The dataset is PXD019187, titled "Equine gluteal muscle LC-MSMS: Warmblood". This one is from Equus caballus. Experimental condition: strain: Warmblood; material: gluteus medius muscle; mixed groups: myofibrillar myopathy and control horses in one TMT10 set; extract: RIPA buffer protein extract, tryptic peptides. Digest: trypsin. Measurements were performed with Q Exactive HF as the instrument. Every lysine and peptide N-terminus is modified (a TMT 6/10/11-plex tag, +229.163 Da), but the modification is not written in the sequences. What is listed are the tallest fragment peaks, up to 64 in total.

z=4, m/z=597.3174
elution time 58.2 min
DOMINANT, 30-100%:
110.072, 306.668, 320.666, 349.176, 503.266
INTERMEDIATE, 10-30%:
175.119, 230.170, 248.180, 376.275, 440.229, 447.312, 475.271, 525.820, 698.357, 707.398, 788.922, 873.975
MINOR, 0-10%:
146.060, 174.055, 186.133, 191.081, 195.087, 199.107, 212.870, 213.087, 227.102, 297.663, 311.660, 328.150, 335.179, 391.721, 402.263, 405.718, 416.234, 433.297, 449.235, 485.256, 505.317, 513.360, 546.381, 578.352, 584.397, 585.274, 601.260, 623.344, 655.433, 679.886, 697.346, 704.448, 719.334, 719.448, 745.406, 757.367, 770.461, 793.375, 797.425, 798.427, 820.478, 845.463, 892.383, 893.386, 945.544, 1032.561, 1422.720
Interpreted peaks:
376.275: y1 +K
447.312: y2 +A
578.352: y3 +M
707.398: y4 +E
820.478: y5 +I
1032.561: y7 +PD
623.344: y9 2+ +GR
679.886: y10 2+ +L
745.406: y11 2+ +M
788.922: y12 2+ +S
845.463: y13 2+ +L
873.975: y14 2+ +G
416.234: b2 +EG
503.266: b3 +S
320.666: b4 2+ +H
697.346: b5 +G
349.176: b5 2+
405.718: b6 2+ +L
449.235: b7 2+ +S
485.256: b3-H2O
311.660: b4-H2O 2+
440.229: b7-H2O 2+
475.271: a3
195.087: HG internal
213.087: PD internal
110.072: imm(H)
230.170: cleaved tag
Best candidate: EGSHGLSMLGRPDIEMAK
Reliability: firm
Molecular formula: C96[13C]8H174N26[15N]2O31S2 | Calculated monoisotopic mass: 2385.2550 Da | Precursor mass error: -6.1 ppm | Explained intensity: 62% | Bond coverage: 14 of 17 | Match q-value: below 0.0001 | Species: Equus caballus | Precursor neutral mass: 2385.240 Da